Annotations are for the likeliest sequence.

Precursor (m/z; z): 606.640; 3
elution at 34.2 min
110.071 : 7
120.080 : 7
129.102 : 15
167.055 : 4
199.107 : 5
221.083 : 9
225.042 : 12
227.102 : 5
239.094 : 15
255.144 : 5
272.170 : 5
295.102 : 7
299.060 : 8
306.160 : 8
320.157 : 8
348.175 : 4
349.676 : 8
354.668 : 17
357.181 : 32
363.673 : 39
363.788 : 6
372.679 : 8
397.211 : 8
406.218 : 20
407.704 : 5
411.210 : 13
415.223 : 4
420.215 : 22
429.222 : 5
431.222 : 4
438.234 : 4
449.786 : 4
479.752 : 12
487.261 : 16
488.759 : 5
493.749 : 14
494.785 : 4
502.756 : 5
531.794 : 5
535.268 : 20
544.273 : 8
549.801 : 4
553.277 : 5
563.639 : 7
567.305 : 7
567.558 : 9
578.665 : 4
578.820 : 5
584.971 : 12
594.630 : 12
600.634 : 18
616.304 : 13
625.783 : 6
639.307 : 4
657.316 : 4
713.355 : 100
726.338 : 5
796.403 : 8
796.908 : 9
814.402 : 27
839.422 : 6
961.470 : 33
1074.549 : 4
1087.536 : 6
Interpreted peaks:
- imm. H, 110.071
- imm. F, 120.080
- a2+, 199.107
- b2+, 227.102
- y2-NH3+, 255.144
- y2+, 272.170
- b5-H2O++, 320.157
- y6-H2O++, 348.175
- y6++, 357.181
- b6-H2O++, 363.673
- b6++, 372.679
- y7++, 407.704
- b7-H2O++, 420.215
- b7++, 429.222
- internal-HRH, 431.222
- y4+, 487.261
- b8-H2O++, 493.749
- b8++, 502.756
- b9-H2O++, 544.273
- b9++, 553.277
- prec-H2O+++, 600.634
- y5+, 616.304
- b5-H2O+, 639.307
- b5+, 657.316
- y6+, 713.355
- b6-H2O+, 726.338
- y13++, 796.403
- y13++ isotope, 796.908
- y7+, 814.402
- b7-H2O+, 839.422
- y8+, 961.470
- y9+, 1074.549
- b9-H2O+, 1087.536
Best hit: EPHRHSIFTPETNPR [99%]
Mods: none; Formula: C79H120N26O24; Calculated mass: 1816.8969 Da; Share of listed intensity explained: 62%; Source protein: Plasminogen (PLG, P00747); Position in protein: 509-523; Organism: Homo sapiens; Measured neutral mass: 1816.898 Da

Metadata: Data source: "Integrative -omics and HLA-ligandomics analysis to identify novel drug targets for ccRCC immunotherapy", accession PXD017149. The origin of the sample is Homo sapiens. Experimental condition: material: tumor tissue; clinical group: clear cell renal cell carcinoma; extract: HLA class II peptides (Tü39 and L243 immunoprecipitation). Which protease was used? None; the peptides were measured undigested. The peptide ions were fragmented by HCD; the mass spectrometer was LTQ Orbitrap.